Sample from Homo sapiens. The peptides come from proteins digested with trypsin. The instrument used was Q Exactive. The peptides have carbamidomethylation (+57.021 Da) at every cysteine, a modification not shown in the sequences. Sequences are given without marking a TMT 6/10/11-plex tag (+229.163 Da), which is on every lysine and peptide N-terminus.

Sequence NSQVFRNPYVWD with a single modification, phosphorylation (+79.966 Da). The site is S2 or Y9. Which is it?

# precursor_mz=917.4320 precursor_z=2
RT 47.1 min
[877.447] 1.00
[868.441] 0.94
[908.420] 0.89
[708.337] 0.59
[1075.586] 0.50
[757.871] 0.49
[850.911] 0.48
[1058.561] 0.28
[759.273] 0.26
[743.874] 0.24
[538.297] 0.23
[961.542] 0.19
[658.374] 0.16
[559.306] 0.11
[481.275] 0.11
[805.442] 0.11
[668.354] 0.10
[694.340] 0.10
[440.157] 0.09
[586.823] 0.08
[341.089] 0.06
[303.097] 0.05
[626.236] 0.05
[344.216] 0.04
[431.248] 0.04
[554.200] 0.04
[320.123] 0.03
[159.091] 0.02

The modification is located at Y9, i.e. NSQVFRNPY(ph)VWD. The ions b7^2 at 538.297, y5 at 759.273 and b7 at 1075.586 fit Y9 and not S2.

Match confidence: confident
Fragment ions: immonium W at 159.09, y2 at 320.12, int PY(ph) at 341.09, b1 at 344.22, b2 at 431.25, int PY(ph)V at 440.16, b6^2 at 481.28, b7^2 at 538.30, int NPY(ph)V at 554.20, b3 at 559.31, b8^2 at 586.82, int PY(ph)VW at 626.24, b4 at 658.37, b9^2 at 708.34, b10^2 at 757.87, y5 at 759.27, b5 at 805.44, b11^2 at 850.91, precursor-H3PO4^2 at 868.44, precursor-H2O^2 at 908.42, b6 at 961.54, b7-NH3 at 1058.56, b7 at 1075.59